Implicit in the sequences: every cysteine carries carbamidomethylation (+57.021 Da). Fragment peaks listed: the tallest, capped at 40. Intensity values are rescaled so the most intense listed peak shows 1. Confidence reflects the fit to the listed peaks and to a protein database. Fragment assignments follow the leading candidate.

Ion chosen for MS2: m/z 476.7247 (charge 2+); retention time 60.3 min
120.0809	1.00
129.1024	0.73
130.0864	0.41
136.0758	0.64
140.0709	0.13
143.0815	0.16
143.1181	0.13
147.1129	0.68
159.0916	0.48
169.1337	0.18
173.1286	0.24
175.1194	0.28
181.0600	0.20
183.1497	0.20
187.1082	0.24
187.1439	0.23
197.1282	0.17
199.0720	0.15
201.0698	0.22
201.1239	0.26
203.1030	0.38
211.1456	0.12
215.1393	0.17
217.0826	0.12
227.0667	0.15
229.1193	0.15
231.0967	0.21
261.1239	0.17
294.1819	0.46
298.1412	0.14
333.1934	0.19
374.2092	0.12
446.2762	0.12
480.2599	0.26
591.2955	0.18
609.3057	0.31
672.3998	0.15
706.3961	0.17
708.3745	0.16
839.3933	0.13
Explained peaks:
- F immonium, 120.08
- y1-H2O, 129.10
- y1-NH3, 130.09
- y1, 147.11
- W immonium, 159.09
- a2, 217.08
- b2-H2O, 227.07
- y2, 294.18
- y3, 480.26
- y4-H2O, 591.30
- y4, 609.31
- y5, 708.37
Interpretation: EDVEWFK (99%)
Calculated monoisotopic mass: 951.4338 Da
Mass error: +1.1 ppm
Explained intensity: 47%
Backbone bonds with an ion: 5 of 6
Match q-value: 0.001

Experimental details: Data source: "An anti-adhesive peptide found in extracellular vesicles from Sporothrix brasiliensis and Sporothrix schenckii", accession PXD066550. The sample was sourced from Sporothrix sp. Enzyme: trypsin. Fragmentation by HCD; spectra measured on Orbitrap Exploris 480.